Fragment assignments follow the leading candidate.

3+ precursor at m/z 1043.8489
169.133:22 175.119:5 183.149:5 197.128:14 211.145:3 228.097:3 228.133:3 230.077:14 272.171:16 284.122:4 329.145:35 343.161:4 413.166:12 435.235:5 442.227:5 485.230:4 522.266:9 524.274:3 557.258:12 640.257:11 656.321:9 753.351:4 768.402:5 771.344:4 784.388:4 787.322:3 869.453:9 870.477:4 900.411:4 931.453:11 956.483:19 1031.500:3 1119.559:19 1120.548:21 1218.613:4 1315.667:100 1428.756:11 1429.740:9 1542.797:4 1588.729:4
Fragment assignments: 175.119 (y1 +R), 272.171 (y2 +P), 435.235 (y3 +Y), 522.266 (y4 +S), 768.402 (y6 +FV), 869.453 (y7 +T), 956.483 (y8 +S), 1218.613 (y10 +VY), 1315.667 (y11 +P), 1428.756 (y12 +L), 230.077 (b2 +ND), 329.145 (b3 +V), 442.227 (b4 +L), 557.258 (b5 +D), 656.321 (b6 +V), 784.388 (b7 +Q), 931.453 (b8 +F), 169.133 (PV-CO internal), 183.149 (LP-CO internal), 197.128 (PV internal), 211.145 (LP internal), 228.133 (VQ internal), 284.122 (PEG internal), 343.161 (DVQ internal), 413.166 (PEGE internal)
Rank 1: NDVLDVQFPEGESGTLLPVYSTFVSYPR (0.99)
PTMs: none | Chemical formula: C143H213N33O46 | Explained intensity: 77% | Bond coverage: 17 of 27 | Neutral mass: 3128.525 Da | Stretches of unproven order: N1-D2, P9-L16, V19-Y20, F23-V24

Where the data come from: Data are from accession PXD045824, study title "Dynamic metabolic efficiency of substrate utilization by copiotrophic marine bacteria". Organisms in this study: Alteromonas macleodii and Ruegeria pomeroyi DSS-3. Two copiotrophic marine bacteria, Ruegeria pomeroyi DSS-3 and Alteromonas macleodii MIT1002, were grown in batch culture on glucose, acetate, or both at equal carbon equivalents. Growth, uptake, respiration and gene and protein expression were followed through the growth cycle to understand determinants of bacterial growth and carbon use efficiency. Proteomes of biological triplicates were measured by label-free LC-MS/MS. Sample details: strain: DSS-3; material: cells; medium: acetate. Protease for the digest: trypsin. Tandem mass spectra were obtained on Orbitrap Fusion.